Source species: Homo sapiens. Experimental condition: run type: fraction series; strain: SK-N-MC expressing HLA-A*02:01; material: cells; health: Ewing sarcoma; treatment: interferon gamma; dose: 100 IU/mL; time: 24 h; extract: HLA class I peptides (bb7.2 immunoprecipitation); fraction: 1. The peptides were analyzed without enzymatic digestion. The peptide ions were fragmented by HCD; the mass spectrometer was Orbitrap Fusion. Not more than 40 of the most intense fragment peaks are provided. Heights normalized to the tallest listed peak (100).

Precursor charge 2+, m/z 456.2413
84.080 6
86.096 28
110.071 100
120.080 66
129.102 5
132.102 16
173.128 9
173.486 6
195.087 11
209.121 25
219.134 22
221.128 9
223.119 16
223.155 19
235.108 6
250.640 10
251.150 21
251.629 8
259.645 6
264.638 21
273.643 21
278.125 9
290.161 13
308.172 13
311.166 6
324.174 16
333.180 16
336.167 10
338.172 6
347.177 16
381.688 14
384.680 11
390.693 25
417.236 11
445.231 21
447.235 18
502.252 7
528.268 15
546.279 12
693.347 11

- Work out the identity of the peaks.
  y(1) +L (132.10); y(2) +S (219.13); b(2) +HL (251.15); b(3) +G (308.17); b(4) +H (445.23); b(4)²⁺ (223.12); b(5) +T (546.28); b(5)²⁺ (273.64); b(6) +F (693.35); b(6)²⁺ (347.18); b(7)²⁺ +S (390.69); b(3)-H2O (290.16); b(5)-H2O (528.27); b(5)-H2O²⁺ (264.64); b(6)-H2O²⁺ (338.17); b(7)-H2O²⁺ (381.69); a(2) (223.16); a(4) (417.24); p-H2O²⁺ (447.24); int GH (195.09); int FS (235.11); immonium L/I (86.10); immonium H (110.07); immonium F (120.08)

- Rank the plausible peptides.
  HLGHTFSL
Certainty: 0.99

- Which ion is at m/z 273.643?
  m/z 273.643 is assigned as b(5)²⁺, that is, the first 5 residues (HLGHT), charge 2+.